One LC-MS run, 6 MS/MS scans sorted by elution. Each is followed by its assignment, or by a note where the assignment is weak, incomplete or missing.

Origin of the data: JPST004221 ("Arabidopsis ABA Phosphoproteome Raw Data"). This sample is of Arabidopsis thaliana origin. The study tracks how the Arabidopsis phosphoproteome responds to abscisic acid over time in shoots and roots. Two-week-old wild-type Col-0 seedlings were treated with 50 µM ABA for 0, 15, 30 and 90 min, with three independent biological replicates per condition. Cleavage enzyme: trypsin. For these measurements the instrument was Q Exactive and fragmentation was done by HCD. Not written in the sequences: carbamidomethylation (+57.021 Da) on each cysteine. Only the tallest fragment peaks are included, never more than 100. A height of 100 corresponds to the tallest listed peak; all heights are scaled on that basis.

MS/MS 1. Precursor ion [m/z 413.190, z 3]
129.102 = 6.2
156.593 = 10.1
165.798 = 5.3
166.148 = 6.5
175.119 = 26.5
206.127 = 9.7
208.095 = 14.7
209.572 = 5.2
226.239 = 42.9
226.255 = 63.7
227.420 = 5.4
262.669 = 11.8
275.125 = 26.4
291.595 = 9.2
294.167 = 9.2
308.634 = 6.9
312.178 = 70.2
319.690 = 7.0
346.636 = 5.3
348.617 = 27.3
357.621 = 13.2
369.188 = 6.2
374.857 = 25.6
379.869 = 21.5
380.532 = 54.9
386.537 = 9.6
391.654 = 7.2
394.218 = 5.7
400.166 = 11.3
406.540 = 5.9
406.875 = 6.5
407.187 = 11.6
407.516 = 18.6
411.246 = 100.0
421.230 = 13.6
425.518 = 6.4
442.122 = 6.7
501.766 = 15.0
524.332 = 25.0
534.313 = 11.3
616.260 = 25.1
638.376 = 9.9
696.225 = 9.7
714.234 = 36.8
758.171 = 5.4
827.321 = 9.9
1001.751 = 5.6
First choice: HHS[+79.9663]ASNIVHR (very high)
Intensity explained: 67%; Bonds covered: 7 of 9; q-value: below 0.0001; Order not fixed by the main ion series: A4-S5
Identified fragments: 175.119 y1 | 312.178 y2 | 156.593 y2^2 | 411.246 y3 | 206.127 y3^2 | 524.332 y4 | 262.669 y4^2 | 638.376 y5 | 319.690 y5^2 | 275.125 b2 | 442.122 b3 | 714.234 b6 | 357.621 b6^2 | 827.321 b7 | 294.167 y2-H2O | 394.218 y3-NH3 | 501.766 y9-H3PO4^2 | 208.095 b4-H3PO4^2 | 291.595 b5-H2O^2 | 616.260 b6-H3PO4 | 696.225 b6-H2O | 308.634 b6-H3PO4^2 | 348.617 b6-H2O^2 | 380.532 prec-H3PO4^3 | 407.187 prec-H2O^3 | 407.516 prec-NH3^3

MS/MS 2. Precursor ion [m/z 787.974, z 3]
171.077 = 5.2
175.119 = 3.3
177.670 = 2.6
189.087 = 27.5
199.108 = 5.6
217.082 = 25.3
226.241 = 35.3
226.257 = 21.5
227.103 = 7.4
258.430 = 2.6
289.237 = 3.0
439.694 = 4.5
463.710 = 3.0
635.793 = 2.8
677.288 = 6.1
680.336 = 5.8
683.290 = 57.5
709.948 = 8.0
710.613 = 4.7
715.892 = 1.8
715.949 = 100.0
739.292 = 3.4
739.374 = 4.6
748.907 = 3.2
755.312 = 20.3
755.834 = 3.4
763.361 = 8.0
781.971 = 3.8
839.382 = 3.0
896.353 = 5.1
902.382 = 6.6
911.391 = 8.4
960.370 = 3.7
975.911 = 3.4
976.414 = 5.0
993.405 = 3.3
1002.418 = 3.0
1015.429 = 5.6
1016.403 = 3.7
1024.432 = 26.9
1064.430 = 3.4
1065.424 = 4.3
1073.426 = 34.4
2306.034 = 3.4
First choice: SEPEETKEET[+79.9663]EDDDEESKR (low); alternatively SEPEET[+79.9663]KEETEDDDEESKR (low)
Positional isomers that this scan does not fully resolve.
Identified fragments for the first candidate: 175.119 y1 | 763.361 y6 | 439.694 y7^2 | 993.405 y8 | 960.370 y15^2 | 1073.426 y17^2 | 715.949 y17^3 | 217.082 b2 | 911.391 y15-H3PO4^2 | 975.911 y16-H3PO4^2 | 1024.432 y17-H3PO4^2 | 1064.430 y17-H2O^2 | 189.087 a2 | 755.312 prec-H3PO4^3 | 781.971 prec-H2O^3 | 976.414 y16-H3PO4^2 M+1

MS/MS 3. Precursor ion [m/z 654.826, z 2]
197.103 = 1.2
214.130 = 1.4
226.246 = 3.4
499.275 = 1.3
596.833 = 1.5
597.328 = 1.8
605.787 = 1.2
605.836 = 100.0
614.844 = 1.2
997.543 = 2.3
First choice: GRPQS[+79.9663]QISLSR (very low); alternatively GRPQSQIS[+79.9663]LSR (very low); alternatively GRPQSQISLS[+79.9663]R (very low)
Positional isomers that this scan does not fully resolve.
Identified fragments for the first candidate: 214.130 b2 | 997.543 y9-H3PO4 | 499.275 y9-H3PO4^2 | 197.103 b2-NH3 | 605.836 prec-H3PO4^2

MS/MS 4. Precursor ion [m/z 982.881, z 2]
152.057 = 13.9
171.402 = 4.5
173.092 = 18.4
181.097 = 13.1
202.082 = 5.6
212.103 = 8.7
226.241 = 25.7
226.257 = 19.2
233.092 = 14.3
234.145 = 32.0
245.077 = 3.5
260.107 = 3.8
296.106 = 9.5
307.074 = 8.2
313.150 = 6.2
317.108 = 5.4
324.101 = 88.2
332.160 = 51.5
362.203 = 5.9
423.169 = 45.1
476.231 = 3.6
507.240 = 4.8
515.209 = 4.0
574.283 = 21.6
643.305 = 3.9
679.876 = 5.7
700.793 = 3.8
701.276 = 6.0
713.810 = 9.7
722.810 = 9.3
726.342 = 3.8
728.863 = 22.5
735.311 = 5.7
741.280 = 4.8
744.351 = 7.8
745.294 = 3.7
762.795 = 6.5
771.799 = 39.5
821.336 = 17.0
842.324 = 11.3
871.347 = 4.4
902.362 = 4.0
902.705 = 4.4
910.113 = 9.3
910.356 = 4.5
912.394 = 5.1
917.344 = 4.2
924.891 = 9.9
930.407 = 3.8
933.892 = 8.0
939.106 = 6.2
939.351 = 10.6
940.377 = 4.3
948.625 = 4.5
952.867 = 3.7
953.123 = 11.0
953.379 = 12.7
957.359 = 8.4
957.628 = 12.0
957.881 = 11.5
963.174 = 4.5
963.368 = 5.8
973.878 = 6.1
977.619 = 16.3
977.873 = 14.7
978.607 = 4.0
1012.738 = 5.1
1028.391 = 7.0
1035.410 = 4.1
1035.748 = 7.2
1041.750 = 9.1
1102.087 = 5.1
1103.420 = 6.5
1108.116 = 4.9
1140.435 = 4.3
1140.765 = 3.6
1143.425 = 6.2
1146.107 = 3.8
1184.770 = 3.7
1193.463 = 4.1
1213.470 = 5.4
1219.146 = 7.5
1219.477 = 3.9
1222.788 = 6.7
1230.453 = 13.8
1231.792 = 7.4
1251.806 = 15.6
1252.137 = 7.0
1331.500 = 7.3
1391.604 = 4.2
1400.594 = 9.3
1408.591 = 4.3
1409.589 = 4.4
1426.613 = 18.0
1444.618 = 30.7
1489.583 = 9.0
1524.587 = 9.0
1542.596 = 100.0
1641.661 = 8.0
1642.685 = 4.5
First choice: YCVPNTSDADTS[+79.9663]PDQSK (very high)
Intensity explained: 49%; Bonds covered: 12 of 16; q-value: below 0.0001; Order not fixed by the main ion series: Y1-C2, P4-N5, P13-D14, S16-K17
Identified fragments: 234.145 y2 | 362.203 y3 | 574.283 y5 | 741.280 y6 | 842.324 y7 | 957.359 y8 | 1028.391 y9 | 1143.425 y10 | 1230.453 y11 | 1331.500 y12 | 1542.596 y14 | 771.799 y14^2 | 1641.661 y15 | 821.336 y15^2 | 324.101 b2 | 423.169 b3 | 735.311 b6 | 643.305 y6-H3PO4 | 744.351 y7-H3PO4 | 939.351 y8-H2O | 1444.618 y14-H3PO4 | 1524.587 y14-H2O | 722.810 y14-H3PO4^2 | 762.795 y14-H2O^2 | 296.106 a2 | 933.892 prec-H3PO4^2 | 973.878 prec-H2O^2 | 212.103 int(PN) | 260.107 int(CV) | 313.150 int(PNT) | 515.209 int(PNTSD)

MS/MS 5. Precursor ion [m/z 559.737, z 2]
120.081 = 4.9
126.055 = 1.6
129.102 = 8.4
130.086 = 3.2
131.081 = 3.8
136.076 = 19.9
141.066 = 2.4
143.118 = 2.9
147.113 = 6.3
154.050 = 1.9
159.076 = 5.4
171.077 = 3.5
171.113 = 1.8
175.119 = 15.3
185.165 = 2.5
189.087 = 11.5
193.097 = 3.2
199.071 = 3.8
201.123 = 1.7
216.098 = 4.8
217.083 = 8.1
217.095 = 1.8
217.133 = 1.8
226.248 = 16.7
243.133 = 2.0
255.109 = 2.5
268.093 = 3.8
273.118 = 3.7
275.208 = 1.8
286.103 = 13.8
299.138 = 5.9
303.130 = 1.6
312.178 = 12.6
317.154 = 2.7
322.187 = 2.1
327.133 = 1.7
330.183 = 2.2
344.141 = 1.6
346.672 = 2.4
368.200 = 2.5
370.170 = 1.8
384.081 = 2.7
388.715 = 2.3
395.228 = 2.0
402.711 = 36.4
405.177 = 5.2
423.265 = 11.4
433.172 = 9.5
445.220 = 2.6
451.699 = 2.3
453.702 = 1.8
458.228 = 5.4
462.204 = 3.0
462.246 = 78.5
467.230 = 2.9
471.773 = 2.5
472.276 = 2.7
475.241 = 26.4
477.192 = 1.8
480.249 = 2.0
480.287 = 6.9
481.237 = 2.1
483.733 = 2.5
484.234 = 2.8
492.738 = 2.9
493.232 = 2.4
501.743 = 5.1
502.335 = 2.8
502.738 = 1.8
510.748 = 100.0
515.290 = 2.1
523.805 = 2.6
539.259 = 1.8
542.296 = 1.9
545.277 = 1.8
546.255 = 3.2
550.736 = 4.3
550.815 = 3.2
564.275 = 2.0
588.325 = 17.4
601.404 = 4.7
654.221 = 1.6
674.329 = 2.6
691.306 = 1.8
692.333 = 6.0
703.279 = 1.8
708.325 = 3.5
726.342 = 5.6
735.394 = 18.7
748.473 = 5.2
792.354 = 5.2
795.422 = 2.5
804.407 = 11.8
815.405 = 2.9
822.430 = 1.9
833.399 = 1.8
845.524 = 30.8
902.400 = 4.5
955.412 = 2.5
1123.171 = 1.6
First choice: SES[+79.9663]FLYHR (very high)
Intensity explained: 48%; Bonds covered: 6 of 7; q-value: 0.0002; Organism: Arabidopsis thaliana; Order not fixed by the main ion series: S1-E2
Identified fragments: 175.119 y1 | 312.178 y2 | 475.241 y3 | 588.325 y4 | 735.394 y5 | 368.200 y5^2 | 902.400 y6 | 451.699 y6^2 | 217.083 b2 | 384.081 b3 | 804.407 y6-H3PO4 | 402.711 y6-H3PO4^2 | 467.230 y7-H3PO4^2 | 199.071 b2-H2O | 286.103 b3-H3PO4 | 433.172 b4-H3PO4 | 546.255 b5-H3PO4 | 189.087 a2 | 510.748 prec-H3PO4^2 | 550.736 prec-H2O^2 | 120.081 Imm-F | 136.076 Imm-Y

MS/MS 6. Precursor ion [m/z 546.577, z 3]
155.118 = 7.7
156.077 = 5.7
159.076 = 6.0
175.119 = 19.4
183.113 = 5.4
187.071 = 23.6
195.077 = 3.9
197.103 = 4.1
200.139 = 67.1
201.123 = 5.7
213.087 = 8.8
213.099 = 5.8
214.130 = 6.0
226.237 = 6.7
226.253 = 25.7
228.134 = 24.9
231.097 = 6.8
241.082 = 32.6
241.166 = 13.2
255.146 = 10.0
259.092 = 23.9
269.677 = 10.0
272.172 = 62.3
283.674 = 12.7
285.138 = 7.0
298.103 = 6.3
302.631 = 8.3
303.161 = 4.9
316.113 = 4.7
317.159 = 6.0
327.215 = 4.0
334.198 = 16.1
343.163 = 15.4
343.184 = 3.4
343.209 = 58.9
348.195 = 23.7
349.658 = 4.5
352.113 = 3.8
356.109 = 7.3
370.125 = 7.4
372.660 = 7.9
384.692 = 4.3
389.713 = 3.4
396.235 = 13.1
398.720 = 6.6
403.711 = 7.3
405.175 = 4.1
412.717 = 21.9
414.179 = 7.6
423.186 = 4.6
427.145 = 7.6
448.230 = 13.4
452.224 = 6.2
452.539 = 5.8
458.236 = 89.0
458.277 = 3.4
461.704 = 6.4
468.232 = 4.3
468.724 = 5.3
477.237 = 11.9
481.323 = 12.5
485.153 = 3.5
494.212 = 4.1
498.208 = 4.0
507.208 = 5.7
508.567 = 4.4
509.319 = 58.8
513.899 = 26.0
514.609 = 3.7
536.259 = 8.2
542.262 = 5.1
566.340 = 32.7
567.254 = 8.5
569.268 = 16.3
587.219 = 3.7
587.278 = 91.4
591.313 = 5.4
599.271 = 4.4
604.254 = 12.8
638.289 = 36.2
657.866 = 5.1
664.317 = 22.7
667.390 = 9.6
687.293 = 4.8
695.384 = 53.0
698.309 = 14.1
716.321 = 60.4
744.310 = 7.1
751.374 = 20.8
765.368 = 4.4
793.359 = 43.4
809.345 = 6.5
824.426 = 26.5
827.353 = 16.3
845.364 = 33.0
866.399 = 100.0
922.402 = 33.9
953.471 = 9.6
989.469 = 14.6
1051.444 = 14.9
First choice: GRLS[+79.9663]IGEEEEDAPR (very high)
Intensity explained: 61%; Bonds covered: 11 of 13; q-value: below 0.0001; Order not fixed by the main ion series: G1-R2, I5-G6
Identified fragments: 175.119 y1 | 272.172 y2 | 343.209 y3 | 458.236 y4 | 587.278 y5 | 716.321 y6 | 845.364 y7 | 423.186 y7^2 | 214.130 b2 | 327.215 b3 | 494.212 b4 | 664.317 b6 | 793.359 b7 | 922.402 b8 | 461.704 b8^2 | 1051.444 b9 | 255.146 y2-NH3 | 569.268 y5-H2O | 285.138 y5-H2O^2 | 698.309 y6-H2O | 349.658 y6-H2O^2 | 827.353 y7-H2O | 414.179 y7-H2O^2 | 507.208 y9-H2O^2 | 197.103 b2-NH3 | 396.235 b4-H3PO4 | 509.319 b5-H3PO4 | 566.340 b6-H3PO4 | 283.674 b6-H3PO4^2 | 695.384 b7-H3PO4 | 348.195 b7-H3PO4^2 | 824.426 b8-H3PO4 | 412.717 b8-H3PO4^2 | 953.471 b9-H3PO4 | 477.237 b9-H3PO4^2 | 599.271 b11-H3PO4^2 | 765.368 a7 | 159.076 int(GE-CO) | 187.071 int(GE) | 231.097 int(EE-CO) | 241.082 int(EE-H2O) | 259.092 int(EE) | 298.103 int(GEE-H2O) | 316.113 int(GEE)